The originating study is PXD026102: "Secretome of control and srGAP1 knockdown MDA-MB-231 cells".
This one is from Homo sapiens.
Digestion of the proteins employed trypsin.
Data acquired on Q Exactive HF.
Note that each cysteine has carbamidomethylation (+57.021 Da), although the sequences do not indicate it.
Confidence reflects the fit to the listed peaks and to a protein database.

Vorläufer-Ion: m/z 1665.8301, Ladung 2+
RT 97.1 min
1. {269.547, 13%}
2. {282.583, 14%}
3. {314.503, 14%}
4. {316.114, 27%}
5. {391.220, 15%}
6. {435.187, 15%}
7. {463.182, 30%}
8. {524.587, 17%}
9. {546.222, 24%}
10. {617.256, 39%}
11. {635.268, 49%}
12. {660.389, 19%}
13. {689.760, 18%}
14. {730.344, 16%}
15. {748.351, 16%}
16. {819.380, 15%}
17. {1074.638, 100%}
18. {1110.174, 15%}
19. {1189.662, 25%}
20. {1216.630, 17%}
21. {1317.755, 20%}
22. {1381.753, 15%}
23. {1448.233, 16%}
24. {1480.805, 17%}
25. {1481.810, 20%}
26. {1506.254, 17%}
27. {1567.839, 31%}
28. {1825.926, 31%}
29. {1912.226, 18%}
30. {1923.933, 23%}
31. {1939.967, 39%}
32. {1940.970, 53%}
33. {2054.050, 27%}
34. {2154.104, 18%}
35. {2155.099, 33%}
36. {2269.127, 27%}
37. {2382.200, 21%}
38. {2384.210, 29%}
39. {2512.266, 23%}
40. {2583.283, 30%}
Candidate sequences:
  TAFDEAIAELDTLN[+0.9840]EESYKDSTLIMQLLR (confidence 90%)
  TAFDEAIAELDTLNEESYKDSTLIMQLLR selected as M+1 (confidence 5%)
Formula: C145H232N34O53S; Monoisotopic mass: 3329.6225 Da; Share of listed intensity explained: 70%; Bond coverage: 15 of 28; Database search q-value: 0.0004; Measured neutral mass: 3329.646 Da; Order not shown by the fragments: T1-F3, E5-A6, E9-D11, S21-I24, M25-R29
Fragment ions under the best match:
- internal-DEA, 316.114
- b4, 435.187
- internal-AFDE, 463.182
- b5-H2O, 546.222
- b6-H2O, 617.256
- b6, 635.268
- y5, 660.389
- b7-H2O, 730.344
- b7, 748.351
- b8, 819.380
- y9, 1074.638
- y10, 1189.662
- y11, 1317.755
- y12, 1480.805
- y12 iso1, 1481.810
- y26²⁺, 1506.254
- y13, 1567.839
- y15, 1825.926
- y16-NH3, 1923.933
- y16, 1940.970
- y17, 2054.050
- y18, 2155.099
- y21, 2512.266
- y22, 2583.283